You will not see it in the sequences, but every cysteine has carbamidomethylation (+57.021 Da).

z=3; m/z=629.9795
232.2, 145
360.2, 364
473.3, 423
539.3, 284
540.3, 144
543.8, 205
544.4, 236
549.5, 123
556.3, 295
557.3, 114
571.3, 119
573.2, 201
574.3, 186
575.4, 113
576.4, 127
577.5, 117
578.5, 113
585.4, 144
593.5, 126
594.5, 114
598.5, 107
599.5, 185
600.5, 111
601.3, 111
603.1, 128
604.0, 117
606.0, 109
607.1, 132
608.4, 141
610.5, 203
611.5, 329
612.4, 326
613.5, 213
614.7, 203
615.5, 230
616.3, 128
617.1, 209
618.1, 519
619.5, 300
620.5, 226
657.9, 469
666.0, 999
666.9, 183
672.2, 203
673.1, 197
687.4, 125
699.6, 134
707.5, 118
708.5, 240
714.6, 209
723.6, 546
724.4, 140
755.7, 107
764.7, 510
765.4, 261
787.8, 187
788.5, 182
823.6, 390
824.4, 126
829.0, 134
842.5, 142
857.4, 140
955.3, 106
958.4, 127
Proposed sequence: (+42.01)-DTTTIIDGVGEEAAIQGR 45%
Precursor neutral mass: 1886.917 Da
Peak annotations:
232.2, 145 (y2)
360.2, 364 (y3 or b3)
473.3, 423 (y4)
539.3, 284 (?)
540.3, 144 (?)
543.8, 205 (y11++)
544.4, 236 (y5)
549.5, 123 (?)
556.3, 295 (b5-H2O)
557.3, 114 (b5-H2O M+1)
571.3, 119 (?)
573.2, 201 (?)
574.3, 186 (?)
575.4, 113 (?)
576.4, 127 (?)
577.5, 117 (?)
578.5, 113 (?)
585.4, 144 (?)
593.5, 126 (?)
594.5, 114 (?)
598.5, 107 (?)
599.5, 185 (?)
600.5, 111 (?)
601.3, 111 (?)
603.1, 128 (?)
604.0, 117 (?)
606.0, 109 (?)
607.1, 132 (?)
608.4, 141 (?)
610.5, 203 (?)
611.5, 329 (?)
612.4, 326 (?)
613.5, 213 (?)
614.7, 203 (?)
615.5, 230 (y6)
616.3, 128 (?)
617.1, 209 (?)
618.1, 519 (?)
619.5, 300 (?)
620.5, 226 (?)
657.9, 469 (y13++)
666.0, 999 (?)
666.9, 183 (?)
672.2, 203 (?)
673.1, 197 (?)
687.4, 125 (b6)
699.6, 134 (b14-H2O++)
707.5, 118 (?)
708.5, 240 (b14++)
714.6, 209 (y14++)
723.6, 546 (?)
724.4, 140 (?)
755.7, 107 (?)
764.7, 510 (b15++ or y15++)
765.4, 261 (?)
787.8, 187 (?)
788.5, 182 (?)
823.6, 390 (?)
824.4, 126 (?)
829.0, 134 (b16++)
842.5, 142 (?)
857.4, 140 (?)
955.3, 106 (?)
958.4, 127 (b9)

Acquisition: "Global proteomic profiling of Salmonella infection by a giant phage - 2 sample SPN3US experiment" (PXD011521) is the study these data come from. The peptides result from digestion with trypsin. Data were collected on LTQ Orbitrap Velos. The fragment scans are low resolution (about ±0.5 m/z).